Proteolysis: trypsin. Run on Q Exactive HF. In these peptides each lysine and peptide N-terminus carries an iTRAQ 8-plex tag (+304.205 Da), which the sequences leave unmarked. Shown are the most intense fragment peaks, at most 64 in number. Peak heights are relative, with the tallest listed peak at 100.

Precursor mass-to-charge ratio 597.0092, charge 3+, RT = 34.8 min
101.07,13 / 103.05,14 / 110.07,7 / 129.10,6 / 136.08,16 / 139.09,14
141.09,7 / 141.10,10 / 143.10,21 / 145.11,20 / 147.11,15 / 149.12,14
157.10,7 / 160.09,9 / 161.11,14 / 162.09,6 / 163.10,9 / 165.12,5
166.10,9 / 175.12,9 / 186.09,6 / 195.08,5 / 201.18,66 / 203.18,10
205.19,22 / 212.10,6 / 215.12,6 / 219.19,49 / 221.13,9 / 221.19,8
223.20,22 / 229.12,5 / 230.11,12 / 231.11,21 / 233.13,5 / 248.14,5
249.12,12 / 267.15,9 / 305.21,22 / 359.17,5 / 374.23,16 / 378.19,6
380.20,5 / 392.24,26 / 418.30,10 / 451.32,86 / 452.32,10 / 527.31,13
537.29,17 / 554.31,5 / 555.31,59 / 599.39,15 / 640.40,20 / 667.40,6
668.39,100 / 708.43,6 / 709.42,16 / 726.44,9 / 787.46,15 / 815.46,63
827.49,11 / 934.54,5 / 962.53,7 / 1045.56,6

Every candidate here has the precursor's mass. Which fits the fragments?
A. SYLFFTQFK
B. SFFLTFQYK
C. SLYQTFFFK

Answer A: SYLFFTQFK. Count of matched b and y ions: 8 for A, 2 for B and 3 for C.

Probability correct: 99%
Fragment assignments:
mz,ion
668.39,b3
451.32,y1
815.46,b4
555.31,b2
392.24,b1
305.21,intact tag
231.11,FT-H2O internal
640.40,a3
537.29,b2-H2O
136.08,imm Y
709.42,y3-NH3
787.46,a4
527.31,a2
101.07,imm Q
249.12,FT internal
230.11,TQ internal
827.49,y4
726.44,y3
221.13,FT-CO internal
962.53,b5
212.10,TQ-H2O internal
1045.56,b6-H2O